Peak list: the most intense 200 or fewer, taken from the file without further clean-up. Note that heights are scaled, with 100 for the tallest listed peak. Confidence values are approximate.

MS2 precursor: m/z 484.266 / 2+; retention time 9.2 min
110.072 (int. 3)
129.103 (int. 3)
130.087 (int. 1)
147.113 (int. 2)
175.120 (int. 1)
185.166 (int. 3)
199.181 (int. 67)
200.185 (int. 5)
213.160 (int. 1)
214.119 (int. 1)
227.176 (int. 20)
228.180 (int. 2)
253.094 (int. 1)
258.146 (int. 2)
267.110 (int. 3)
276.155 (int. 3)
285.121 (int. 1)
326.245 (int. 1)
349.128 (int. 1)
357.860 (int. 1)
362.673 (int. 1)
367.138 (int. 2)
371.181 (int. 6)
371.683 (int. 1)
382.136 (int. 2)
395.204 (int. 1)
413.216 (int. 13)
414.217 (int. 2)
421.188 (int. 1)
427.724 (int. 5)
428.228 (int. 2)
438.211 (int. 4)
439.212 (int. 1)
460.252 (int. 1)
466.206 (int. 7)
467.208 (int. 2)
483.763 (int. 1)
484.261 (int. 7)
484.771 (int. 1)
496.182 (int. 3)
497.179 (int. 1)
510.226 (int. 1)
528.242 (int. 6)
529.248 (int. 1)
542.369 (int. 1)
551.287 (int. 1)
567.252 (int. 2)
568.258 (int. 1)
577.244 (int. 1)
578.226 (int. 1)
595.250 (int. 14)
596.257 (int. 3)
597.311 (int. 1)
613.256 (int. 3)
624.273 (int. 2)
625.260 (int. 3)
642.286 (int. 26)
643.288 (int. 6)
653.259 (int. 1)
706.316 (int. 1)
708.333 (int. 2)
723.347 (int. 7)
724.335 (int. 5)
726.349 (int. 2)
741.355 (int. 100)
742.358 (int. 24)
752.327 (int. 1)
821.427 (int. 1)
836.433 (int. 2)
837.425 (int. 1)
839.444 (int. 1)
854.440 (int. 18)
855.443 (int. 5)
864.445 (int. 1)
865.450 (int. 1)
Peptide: LIVNDHEK
Certainty: 0.99
Not ruled out: n/a
Elemental formula: C42H70N12O14
Monoisotopic mass: 966.5134 Da
Intensity explained: 86%
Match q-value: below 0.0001
Protein match: ACT domain protein (DVU_1612, Q72BM3)
Position in protein: 47-54
Interpreted peaks:
ion	m/z
y1	147.113
y2	276.155
y3	413.216
y4	528.242
y5	642.286
y6	741.355
y6 2+	371.181
y7	854.440
y7 2+	427.724
b2	227.176
b3	326.245
y1-H2O	129.103
y1-NH3	130.087
y2-H2O	258.146
y3-H2O	395.204
y5-H2O	624.273
y5-NH3	625.260
y6-H2O	723.347
y6-NH3	724.335
y7-H2O	836.433
a2	199.181
internal IV-CO	185.166
internal IV	213.160
internal VN	214.119
internal DH	253.094
internal HE	267.110
internal NDH	367.138
internal DHE	382.136
internal VNDH	466.206
internal NDHE	496.182
immonium H	110.072
a2 isotope	200.185
b2 isotope	228.180
y6 2+ isotope	371.683
y3 isotope	414.217
y7 2+ isotope	428.228
internal VNDH isotope	467.208
y4 isotope	529.248
y5 isotope	643.288
y6 isotope	742.358
y7 isotope	855.443

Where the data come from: Species in the dataset: Nitratidesulfovibrio vulgaris str. Hildenborough and Methanococcus maripaludis S2. Sample conditions: material: whole cells; medium: CCMA medium, anaerobic, 37 °C; time: stationary phase. The protease here was trypsin. Instrument: Orbitrap Exploris 480, HCD.